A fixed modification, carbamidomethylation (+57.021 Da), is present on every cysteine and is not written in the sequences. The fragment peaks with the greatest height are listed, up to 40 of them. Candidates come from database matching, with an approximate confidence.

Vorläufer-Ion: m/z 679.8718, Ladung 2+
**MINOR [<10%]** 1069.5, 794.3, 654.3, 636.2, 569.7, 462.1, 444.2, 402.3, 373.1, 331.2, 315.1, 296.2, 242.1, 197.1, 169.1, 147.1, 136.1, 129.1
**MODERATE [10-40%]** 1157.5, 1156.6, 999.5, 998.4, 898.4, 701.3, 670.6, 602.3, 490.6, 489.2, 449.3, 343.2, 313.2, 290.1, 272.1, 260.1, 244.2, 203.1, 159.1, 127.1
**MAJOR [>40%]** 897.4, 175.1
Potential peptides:
#1 AMSATPVVLSSAPK, almost certain
Modified residues: none | Precursor mass error: +1.1 ppm | Matched intensity: 76% | Protein match: RNA-binding protein 42 (Dmel\CG2931, Q9VND7) | Taxon: Drosophila melanogaster | Neutral mass: 1357.729 Da | Order not shown by the fragments: A1-M2, P6-V7
Peak labels: 129.1 (y1-H2O) | 147.1 (y1) | 175.1 (a2) | 203.1 (b2) | 244.2 (y2) | 272.1 (b3-H2O) | 290.1 (b3) | 315.1 (y3) | 343.2 (b4-H2O) | 402.3 (y4) | 444.2 (b5-H2O) | 449.3 (y9++) | 462.1 (b5) | 489.2 (y5) | 569.7 (y12-H2O++) | 602.3 (y6) | 670.6 (prec-H2O++) | 701.3 (y7) | 897.4 (y9) | 898.4 (y9 isotope) | 998.4 (y10) | 999.5 (y10 isotope) | 1069.5 (y11) | 1156.6 (y12) | 1157.5 (y12 isotope)

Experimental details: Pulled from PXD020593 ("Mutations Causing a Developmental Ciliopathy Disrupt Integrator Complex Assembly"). Organisms in this study: Drosophila melanogaster and Homo sapiens. The sample: strain: S2. The proteins were cleaved with trypsin. The mass spectrometer was Orbitrap Fusion. Expect fragment mass errors of up to 0.5 m/z.